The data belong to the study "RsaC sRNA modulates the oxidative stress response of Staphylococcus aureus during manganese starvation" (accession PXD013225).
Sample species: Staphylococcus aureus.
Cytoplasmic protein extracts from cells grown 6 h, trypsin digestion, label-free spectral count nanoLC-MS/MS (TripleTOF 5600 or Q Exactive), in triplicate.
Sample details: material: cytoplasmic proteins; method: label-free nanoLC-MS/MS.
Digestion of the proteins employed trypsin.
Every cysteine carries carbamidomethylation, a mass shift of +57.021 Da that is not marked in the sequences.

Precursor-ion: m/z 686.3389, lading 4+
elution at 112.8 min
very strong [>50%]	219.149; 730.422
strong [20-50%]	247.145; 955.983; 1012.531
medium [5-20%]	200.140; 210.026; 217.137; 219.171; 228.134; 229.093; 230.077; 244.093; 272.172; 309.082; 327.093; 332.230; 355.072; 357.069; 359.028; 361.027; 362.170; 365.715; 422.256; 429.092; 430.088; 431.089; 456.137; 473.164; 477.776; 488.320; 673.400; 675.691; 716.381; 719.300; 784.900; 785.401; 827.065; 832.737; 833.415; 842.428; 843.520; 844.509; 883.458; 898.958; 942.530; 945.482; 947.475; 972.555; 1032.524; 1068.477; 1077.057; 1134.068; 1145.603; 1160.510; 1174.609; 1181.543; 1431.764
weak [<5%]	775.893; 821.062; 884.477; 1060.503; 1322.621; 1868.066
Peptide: FVDNNEINIDHTGVSDELGGQGVGKK, probability 99%
PTMs: none
Elemental formula: C116H184N34O43
Cleavages seen: 17 of 25
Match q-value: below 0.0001
Stretches of unproven order: F1-V2, T12-V14, S15-D16, G20-Q21, G22-V23, G24-K26
What each peak is:
| m/z | ion |
|---|---|
| 200.140 | int IN-CO |
| 219.149 | a2+ |
| 228.134 | int IN |
| 229.093 | int NN |
| 230.077 | int DN |
| 244.093 | int NE |
| 247.145 | b2+ |
| 332.230 | y3+ |
| 362.170 | b3+ |
| 365.715 | y8++ |
| 422.256 | y9++ |
| 473.164 | int DNNE |
| 477.776 | y10-H2O++ |
| 488.320 | y5+ |
| 673.400 | y7+ |
| 716.381 | y15++ |
| 719.300 | b6+ |
| 730.422 | y8+ |
| 775.893 | y16-H2O++ |
| 784.900 | y16++ |
| 785.401 | y16++ 13C |
| 832.737 | y24+++ |
| 833.415 | y17-H2O++ |
| 842.428 | y17++ |
| 898.958 | y18++ |
| 947.475 | y19-NH3++ |
| 955.983 | y19++ |
| 972.555 | y10+ |
| 1012.531 | y20++ |
| 1077.057 | y21++ |
| 1134.068 | y22++ |
| 1174.609 | y12+ |
| 1431.764 | y15+ |